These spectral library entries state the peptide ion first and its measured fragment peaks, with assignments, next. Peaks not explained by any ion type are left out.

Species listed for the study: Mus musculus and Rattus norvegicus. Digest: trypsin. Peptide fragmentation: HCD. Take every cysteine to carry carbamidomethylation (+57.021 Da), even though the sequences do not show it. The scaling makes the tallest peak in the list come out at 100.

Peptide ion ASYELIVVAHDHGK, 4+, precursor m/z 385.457
peak 110.07 31 = immonium H
peak 129.10 36 = y1-H2O
peak 130.09 14 = y1-NH3
peak 136.08 100 = immonium Y
peak 147.11 18 = y1
peak 171.15 61 = internal VV-CO
peak 199.15 22 = internal VV
peak 204.14 18 = y2
peak 209.10 13 = internal AH
peak 215.14 22 = internal EL-CO
peak 243.14 14 = internal EL
peak 253.09 18 = internal HD
peak 265.12 13 = internal YE-CO
peak 293.11 30 = internal YE
peak 297.14 26 = y5 2+
peak 304.13 31 = b3-H2O
peak 332.66 35 = y6 2+
peak 341.20 38 = y3
peak 380.15 13 = internal SYE
peak 382.20 28 = y7 2+
peak 431.73 21 = y8 2+
peak 451.18 27 = b4
peak 456.22 17 = y4
peak 593.28 28 = y5
peak 664.32 62 = y6
peak 763.38 21 = y7
Certainty: confident, 99%